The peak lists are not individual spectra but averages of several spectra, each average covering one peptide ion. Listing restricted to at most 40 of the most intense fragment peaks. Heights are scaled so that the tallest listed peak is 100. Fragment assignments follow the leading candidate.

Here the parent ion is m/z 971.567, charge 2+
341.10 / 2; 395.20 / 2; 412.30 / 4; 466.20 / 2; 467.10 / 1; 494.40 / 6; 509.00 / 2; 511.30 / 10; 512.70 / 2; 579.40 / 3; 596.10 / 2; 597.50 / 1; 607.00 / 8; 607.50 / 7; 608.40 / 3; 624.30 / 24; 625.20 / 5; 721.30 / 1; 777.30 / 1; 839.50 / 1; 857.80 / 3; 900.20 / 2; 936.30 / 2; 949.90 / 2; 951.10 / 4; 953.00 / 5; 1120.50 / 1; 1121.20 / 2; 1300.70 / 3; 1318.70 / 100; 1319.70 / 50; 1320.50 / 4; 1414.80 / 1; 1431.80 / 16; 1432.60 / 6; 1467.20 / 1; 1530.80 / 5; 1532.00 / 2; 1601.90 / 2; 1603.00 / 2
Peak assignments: b4-17 at 395.20, b4 at 412.30, b5-17 at 494.40, b5 at 511.30, b6-17 at 607.50, b6-17+i at 608.40, b6 at 624.30, b6+i at 625.20, y12-18 at 1300.70, y12 at 1318.70, y12+i at 1319.70, y13 at 1431.80, y14 at 1530.80, y14+i at 1532.00
Match: NLLAVIPTFPVTSLSIEK - 99%
Modified residues: none | Molecular formula: C91H152N20O26 | Explained intensity: 78% | Backbone bonds with an ion: 3 of 17

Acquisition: Species sampled: Schizosaccharomyces pombe. Note that fragmentation was by CID. MS2 resolution: low (0.5 m/z tolerance).